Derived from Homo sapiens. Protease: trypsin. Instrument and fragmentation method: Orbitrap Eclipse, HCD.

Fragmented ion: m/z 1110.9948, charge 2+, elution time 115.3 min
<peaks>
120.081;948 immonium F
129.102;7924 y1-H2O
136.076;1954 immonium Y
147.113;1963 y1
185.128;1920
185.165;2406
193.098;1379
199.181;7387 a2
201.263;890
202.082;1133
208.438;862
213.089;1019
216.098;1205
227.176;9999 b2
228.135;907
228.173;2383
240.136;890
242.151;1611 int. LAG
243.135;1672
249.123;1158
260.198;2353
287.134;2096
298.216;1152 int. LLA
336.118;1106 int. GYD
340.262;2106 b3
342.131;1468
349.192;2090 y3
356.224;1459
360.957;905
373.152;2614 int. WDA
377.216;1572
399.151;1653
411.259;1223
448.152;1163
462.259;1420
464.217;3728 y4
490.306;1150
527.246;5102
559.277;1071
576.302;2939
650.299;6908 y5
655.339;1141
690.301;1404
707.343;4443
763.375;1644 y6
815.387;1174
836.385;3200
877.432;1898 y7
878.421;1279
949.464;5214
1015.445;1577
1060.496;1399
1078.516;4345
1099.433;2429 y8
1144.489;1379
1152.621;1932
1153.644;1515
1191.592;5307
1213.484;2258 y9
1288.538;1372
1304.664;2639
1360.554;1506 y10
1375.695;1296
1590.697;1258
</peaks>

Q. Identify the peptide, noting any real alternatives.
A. LLLAGYDDFNC[+119.0041]NIWDAMK
How sure: very likely, 90%
Other candidates: none in contention